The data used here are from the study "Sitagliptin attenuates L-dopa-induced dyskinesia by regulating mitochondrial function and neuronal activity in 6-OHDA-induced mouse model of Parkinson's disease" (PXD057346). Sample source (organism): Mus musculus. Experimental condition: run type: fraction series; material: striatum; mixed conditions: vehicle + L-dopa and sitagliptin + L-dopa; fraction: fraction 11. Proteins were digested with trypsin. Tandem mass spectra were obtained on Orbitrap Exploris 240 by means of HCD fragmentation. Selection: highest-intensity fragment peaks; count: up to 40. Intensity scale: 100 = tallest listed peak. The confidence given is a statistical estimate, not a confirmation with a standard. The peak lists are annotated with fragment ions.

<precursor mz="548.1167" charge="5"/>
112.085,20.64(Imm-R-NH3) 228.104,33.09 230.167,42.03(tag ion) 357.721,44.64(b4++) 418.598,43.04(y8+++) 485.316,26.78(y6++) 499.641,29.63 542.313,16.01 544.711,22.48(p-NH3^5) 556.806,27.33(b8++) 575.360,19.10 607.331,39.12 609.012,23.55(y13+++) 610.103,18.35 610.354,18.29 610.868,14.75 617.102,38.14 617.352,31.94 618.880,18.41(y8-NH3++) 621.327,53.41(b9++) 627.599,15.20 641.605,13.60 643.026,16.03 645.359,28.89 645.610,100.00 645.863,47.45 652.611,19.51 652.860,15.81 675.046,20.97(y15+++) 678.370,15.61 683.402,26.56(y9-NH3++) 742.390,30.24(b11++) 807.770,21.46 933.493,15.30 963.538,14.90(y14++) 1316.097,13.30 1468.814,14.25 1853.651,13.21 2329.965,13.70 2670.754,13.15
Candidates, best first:
1. [+229.1629]-LSQRPTAEELEQRNILK[+229.1629]PR [fairly high]
Chemical formula: C113[13C]8H208N34[15N]2O35
Monoisotopic mass: 2735.5812 Da
Matched intensity: 40%
Taxon: Mus musculus
Precursor neutral mass: 2735.547 Da